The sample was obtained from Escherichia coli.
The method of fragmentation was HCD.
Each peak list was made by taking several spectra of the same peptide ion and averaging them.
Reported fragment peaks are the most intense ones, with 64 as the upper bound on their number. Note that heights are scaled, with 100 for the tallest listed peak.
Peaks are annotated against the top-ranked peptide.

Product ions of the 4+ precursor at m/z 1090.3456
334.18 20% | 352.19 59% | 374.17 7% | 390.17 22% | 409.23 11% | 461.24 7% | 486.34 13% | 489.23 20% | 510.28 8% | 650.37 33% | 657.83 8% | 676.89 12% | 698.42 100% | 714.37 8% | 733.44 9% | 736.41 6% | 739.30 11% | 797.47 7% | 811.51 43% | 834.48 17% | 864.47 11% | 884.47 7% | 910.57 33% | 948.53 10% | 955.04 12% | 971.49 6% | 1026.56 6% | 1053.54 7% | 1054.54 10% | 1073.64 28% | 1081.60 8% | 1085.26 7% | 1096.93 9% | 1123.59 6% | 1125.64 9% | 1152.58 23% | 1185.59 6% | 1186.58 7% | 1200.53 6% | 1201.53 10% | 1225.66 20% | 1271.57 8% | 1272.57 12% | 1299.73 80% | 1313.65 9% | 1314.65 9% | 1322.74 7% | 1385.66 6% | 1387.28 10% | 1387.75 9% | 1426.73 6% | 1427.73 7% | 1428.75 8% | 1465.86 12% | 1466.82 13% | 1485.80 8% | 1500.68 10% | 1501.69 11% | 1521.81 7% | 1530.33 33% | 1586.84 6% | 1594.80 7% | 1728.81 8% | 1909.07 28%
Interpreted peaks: y4 = 486.34; y7 = 811.51; y8 = 910.57; y9 = 1073.64; y11 = 1299.73; y11^2 = 650.37; y12 = 1428.75; y13 = 1485.80; y14 = 1586.84; y22^2 = 1225.66; b6 = 698.42; b10 = 1125.64; b12^2 = 676.89; b13 = 1465.86; b13^2 = 733.44; b14^2 = 797.47; b17 = 1909.07; b17^2 = 955.04; b19^2 = 1081.60; b24^2 = 1322.74; b28^2 = 1530.33; b28-17^2 = 1521.81; int PEY = 390.17; int PEYV = 489.23
Peptide: LKEDVLKEAVNLIQSLDPRPGQSIQTGEPEYVIPDVLVR (prob. 90%)
Modifications: none; Monoisotopic mass: 4357.3533 Da; Bonds covered: 16 of 38; Species: Escherichia coli